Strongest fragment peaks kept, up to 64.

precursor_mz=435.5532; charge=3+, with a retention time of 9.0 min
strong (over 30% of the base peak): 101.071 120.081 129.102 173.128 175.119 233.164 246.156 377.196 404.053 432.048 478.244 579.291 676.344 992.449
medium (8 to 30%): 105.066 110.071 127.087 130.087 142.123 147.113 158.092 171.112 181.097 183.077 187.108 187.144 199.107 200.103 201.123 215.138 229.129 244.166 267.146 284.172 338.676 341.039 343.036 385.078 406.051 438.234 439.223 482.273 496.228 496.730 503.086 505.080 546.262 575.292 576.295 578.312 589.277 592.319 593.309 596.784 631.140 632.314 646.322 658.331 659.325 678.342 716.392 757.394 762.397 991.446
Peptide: ITVDDK[Carboxymethyl]HYQK (40%)
Annotated peaks: 147.113 -> y1 +K, 438.234 -> y3 +YQ, 575.292 -> y4 +H, 991.446 -> y7 +DDK[Carboxymethyl], 496.228 -> y7++, 215.138 -> b2 +IT, 129.102 -> y1-H2O, 130.087 -> y1-NH3, 187.144 -> a2, 101.071 -> imm(Q), 110.071 -> imm(H)

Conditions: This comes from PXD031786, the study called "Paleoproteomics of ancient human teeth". Taxon: Homo sapiens. Sample conditions: material: ancient tooth. The protease used was trypsin. Acquisition was done on Orbitrap Exploris 480.